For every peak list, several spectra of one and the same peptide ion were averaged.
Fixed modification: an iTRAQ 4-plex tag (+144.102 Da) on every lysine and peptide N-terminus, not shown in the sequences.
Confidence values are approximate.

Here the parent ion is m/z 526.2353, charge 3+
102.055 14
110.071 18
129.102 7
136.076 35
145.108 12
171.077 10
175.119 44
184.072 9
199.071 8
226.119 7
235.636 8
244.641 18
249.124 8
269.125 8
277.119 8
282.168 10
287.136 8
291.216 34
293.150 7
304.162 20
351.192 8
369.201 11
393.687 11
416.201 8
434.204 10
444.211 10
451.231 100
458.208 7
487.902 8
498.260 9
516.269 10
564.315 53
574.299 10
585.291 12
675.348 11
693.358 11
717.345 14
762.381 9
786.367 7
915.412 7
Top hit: HSFSNS[+79.9663]EIFER
Chance of being right: 80%
Next best: HSFS[+79.9663]NSEIFER, 20%
These differ only in where the modification sits.
Protein: Merozoite surface protein P38 (PFS38, Q8I423)
Location: 311-321
Species: Plasmodium falciparum
Annotation, taking the likeliest candidate: 175.119 -> y1, 304.162 -> y2, 451.231 -> y3, 226.119 -> y3++, 564.315 -> y4, 693.358 -> y5, 282.168 -> b1, 369.201 -> b2, 516.269 -> b3, 717.345 -> b5, 287.136 -> y2-NH3, 434.204 -> y3-NH3, 675.348 -> y5-H2O, 762.381 -> y6-H3PO4, 351.192 -> b2-H2O, 498.260 -> b3-H2O, 585.291 -> b4-H2O, 293.150 -> b4-H2O++, 786.367 -> b6-H3PO4, 393.687 -> b6-H3PO4++, 915.412 -> b7-H3PO4, 458.208 -> b7-H3PO4++, 249.124 -> int(FE-CO), 277.119 -> int(FE), 102.055 -> imm. E, 110.071 -> imm. H, 145.108 -> tag ion

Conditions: The sample derives from Plasmodium falciparum. Ions fragmented via HCD.